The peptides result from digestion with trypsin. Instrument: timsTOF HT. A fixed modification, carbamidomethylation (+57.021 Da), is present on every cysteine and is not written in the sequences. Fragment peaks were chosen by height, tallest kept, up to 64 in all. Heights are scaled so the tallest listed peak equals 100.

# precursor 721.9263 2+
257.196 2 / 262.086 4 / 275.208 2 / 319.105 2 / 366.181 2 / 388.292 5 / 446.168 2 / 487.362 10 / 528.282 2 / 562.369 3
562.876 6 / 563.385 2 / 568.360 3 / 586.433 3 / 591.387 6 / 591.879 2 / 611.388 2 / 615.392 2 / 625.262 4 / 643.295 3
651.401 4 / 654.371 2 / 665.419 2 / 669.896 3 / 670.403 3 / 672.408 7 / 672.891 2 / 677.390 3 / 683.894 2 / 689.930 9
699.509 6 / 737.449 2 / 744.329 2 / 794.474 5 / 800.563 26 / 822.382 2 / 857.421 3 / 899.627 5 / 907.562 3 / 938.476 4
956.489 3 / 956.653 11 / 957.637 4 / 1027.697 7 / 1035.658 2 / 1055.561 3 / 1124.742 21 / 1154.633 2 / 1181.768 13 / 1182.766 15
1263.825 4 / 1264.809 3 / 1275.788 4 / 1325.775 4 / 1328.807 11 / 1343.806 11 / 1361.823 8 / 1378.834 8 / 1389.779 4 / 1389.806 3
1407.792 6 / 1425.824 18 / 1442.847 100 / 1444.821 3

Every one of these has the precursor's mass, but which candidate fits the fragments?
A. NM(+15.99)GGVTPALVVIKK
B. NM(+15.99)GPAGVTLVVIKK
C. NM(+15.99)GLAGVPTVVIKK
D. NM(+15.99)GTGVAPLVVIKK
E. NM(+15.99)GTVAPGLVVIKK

Option B: NM(+15.99)GPAGVTLVVIKK. b and y ions that find a matching peak: 16 for A, 21 for B, 14 for C, 16 for D and 16 for E.

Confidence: 99%
Fragment matches:
- 275.208: y2
- 388.292: y3
- 487.362: y4
- 586.433: y5
- 699.509: y6
- 800.563: y7
- 899.627: y8
- 956.653: y9
- 1027.697: y10
- 1124.742: y11
- 562.876: y11²⁺
- 1181.768: y12
- 591.387: y12²⁺
- 1328.807: y13
- 262.086: b2
- 319.105: b3
- 643.295: b7
- 744.329: b8
- 857.421: b9
- 956.489: b10
- 1055.561: b11
- 257.196: y2-H2O
- 1264.809: y13-CH4SO
- 938.476: b10-H2O
- 689.930: p-CH4SO²⁺
- 1442.847: p
- 1182.766: y12 iso1